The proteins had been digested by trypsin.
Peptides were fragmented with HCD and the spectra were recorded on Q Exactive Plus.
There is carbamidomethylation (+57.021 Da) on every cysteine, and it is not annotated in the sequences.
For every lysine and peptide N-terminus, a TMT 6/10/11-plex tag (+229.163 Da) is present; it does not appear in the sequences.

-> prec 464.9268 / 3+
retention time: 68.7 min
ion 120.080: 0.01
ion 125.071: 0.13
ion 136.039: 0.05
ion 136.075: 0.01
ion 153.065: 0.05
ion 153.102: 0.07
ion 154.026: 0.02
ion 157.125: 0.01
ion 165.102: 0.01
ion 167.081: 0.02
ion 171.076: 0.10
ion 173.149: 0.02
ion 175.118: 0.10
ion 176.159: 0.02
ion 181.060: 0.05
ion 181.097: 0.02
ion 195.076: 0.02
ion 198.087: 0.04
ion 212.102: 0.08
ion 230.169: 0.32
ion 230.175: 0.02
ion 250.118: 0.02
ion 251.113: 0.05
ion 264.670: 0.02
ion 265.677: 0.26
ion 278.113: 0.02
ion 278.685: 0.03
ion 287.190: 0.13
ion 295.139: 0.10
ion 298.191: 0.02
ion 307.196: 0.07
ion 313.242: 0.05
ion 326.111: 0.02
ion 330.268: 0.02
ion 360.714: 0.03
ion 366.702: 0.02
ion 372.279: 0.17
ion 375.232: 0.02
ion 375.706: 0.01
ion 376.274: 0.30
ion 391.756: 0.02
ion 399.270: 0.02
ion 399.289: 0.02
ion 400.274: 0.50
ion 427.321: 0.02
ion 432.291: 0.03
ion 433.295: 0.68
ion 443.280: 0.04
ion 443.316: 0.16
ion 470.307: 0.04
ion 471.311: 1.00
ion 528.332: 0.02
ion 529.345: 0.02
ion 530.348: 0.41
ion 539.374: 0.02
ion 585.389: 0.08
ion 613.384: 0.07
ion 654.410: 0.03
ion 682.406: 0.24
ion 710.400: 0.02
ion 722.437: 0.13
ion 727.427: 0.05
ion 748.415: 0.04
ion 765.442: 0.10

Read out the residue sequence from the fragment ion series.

From precursor m/z 464.9268 and charge 3+, the neutral mass comes to 1391.759 Da.

y ions in order from the C-terminus, measured from water plus a proton (19.018):
y1 376.274: +357.256 = K(+229.16)
y2 433.295: +57.021 = G
y3 530.348: +97.053 = P
Final y -> MH+: 862.42 = residues not identified by this step

b series from the N-terminal end, starting value H+ (1.007):
b1 287.190: +286.183 = G with the terminal +229.16
b2 400.274: +113.084 = L/I
b3 471.311: +71.037 = A
b5 682.406: +211.095 = possibly N + P (order not shown)

From b 682.406, y 530.348 and the neutral mass: 181.02 = T(+79.97)

That gives GLA<211.095>T(ph)PGK; these steps do not settle the rest. Mass does not tell L from I, so L stands for either.

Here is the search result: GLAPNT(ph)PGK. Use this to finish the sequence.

The gap of 211.095 is PN, calculated 211.096.
The whole peptide comes to 1391.758 Da, against 1391.759 measured.

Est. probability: 0.99
Explained peaks:
212.10: int(PN)
230.17: whole tag
265.68: y(3) 2+
287.19: b(1)
307.20: y(4)-H3PO4 2+
372.28: a(2)
376.27: y(1)
400.27: b(2)
433.30: y(2)
443.32: a(3)
471.31: b(3)
530.35: y(3)
613.38: y(4)-H3PO4
654.41: a(5)
682.41: b(5)
727.43: y(5)-H3PO4
765.44: b(6)-H3PO4